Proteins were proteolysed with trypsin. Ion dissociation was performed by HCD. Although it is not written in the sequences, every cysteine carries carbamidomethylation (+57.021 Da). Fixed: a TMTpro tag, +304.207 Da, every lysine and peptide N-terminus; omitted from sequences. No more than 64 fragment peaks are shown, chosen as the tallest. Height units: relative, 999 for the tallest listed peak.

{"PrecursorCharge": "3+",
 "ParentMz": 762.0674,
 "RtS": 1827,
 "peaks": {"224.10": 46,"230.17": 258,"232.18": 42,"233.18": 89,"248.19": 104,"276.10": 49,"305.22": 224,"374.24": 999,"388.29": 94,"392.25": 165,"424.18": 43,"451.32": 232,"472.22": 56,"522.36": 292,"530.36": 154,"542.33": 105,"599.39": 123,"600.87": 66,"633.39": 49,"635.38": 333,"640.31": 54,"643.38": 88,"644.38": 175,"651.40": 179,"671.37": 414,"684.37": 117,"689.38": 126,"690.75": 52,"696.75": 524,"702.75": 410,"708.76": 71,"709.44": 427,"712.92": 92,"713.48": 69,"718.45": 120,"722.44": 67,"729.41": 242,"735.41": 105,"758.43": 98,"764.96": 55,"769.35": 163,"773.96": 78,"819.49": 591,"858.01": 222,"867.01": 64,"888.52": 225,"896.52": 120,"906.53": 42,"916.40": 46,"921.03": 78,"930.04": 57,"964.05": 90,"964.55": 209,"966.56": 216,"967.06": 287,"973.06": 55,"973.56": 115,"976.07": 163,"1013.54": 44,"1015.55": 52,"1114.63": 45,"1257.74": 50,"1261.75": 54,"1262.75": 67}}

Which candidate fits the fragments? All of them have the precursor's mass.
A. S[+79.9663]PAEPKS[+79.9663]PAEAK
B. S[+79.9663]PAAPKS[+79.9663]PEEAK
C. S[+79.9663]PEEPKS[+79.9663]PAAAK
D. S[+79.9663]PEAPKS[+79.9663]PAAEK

Answer: A

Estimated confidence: 99%
Interpreted peaks:
cleaved tag	305.22
y(1)+	451.32
b(1)+	472.22
y(2)+	522.36
b(3)-H3PO4+	542.33
b(6)-H3PO4++	600.87
y(3)-H2O+	633.39
b(3)+	640.31
y(3)+	651.40
b(4)-H3PO4+	671.37
b(7)-H3PO4++	684.37
y(8)-H3PO4++	709.44
y(4)+	722.44
parent-H3PO4+++	729.41
y(8)++	758.43
b(4)+	769.35
y(9)-H3PO4++	773.96
y(5)+	819.49
y(11)-H3PO4++	858.01
y(6)-H3PO4+	888.52